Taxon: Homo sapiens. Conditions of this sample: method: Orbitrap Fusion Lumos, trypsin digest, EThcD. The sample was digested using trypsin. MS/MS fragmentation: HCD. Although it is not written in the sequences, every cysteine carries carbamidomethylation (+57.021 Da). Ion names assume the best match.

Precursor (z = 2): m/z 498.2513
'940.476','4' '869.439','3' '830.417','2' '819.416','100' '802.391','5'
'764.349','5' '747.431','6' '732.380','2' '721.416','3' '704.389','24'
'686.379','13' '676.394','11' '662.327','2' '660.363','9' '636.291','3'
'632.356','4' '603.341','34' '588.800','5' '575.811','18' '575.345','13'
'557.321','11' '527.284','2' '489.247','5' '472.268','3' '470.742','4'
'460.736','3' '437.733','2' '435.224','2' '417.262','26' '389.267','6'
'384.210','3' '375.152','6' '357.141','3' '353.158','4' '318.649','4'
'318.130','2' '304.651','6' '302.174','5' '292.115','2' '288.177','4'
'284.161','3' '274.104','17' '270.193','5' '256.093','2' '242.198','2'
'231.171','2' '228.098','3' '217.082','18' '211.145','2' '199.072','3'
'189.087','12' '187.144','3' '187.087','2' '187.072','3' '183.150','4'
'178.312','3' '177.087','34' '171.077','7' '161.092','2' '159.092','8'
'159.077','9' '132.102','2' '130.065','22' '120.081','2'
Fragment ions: 177.087 y2 +TG | 292.115 y3 +D | 270.193 b2 +RL | 417.262 b3 +F | 603.341 b4 +W | 302.174 b4(2+) | 704.389 b5 +T | 819.416 b6 +D | 460.736 b7(2+) +T | 159.077 y2-H2O | 274.104 y3-H2O | 375.152 y4-H2O | 686.379 b5-H2O | 802.391 b6-NH3 | 242.198 a2 | 389.267 a3 | 575.345 a4 | 676.394 a5 | 489.247 parent-H2O(2+) | 189.087 TD-CO internal | 199.072 TD-H2O internal | 217.082 TD internal | 318.130 TDT internal | 120.081 imm. F | 159.092 imm. W
Likeliest peptide: RLFWTDTG 0.99
Mods: none
Formula: C46H66N12O13
Precursor mass error: +0.8 ppm
Share of listed intensity explained: 67%
Neutral mass: 994.488 Da
Termini: one end was not made by the enzyme
Order not shown by the fragments: R1-L2